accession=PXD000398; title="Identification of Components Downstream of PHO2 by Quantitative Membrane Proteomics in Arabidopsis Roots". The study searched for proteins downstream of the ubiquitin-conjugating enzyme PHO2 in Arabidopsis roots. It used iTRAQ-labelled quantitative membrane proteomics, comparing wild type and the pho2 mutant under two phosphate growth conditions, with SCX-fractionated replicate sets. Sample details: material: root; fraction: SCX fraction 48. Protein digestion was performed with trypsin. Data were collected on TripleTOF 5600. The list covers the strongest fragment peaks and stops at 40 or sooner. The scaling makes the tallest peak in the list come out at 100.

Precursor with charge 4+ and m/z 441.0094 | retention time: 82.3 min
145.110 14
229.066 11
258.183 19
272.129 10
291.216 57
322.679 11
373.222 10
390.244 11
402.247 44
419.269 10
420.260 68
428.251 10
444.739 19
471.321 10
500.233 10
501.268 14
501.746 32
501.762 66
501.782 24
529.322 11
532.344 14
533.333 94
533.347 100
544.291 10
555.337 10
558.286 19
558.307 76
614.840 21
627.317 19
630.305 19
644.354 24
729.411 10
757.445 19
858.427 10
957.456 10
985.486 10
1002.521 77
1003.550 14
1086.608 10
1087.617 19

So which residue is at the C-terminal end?
Residue: lysine (K).

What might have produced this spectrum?
(itraq4)-LDRDLMNLILEK(itraq4)
Probability correct: 99%

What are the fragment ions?
- y1, 291.216
- y2, 420.260
- y3, 533.347
- b2, 373.222
- b3, 529.322
- b4, 644.354
- b4²⁺, 322.679
- b5, 757.445
- b6²⁺, 444.739
- b7, 1002.521
- b7²⁺, 501.762
- b8²⁺, 558.307
- b9²⁺, 614.840
- y2-H2O, 402.247
- b4-NH3, 627.317
- b7-NH3, 985.486
- cleaved tag, 145.110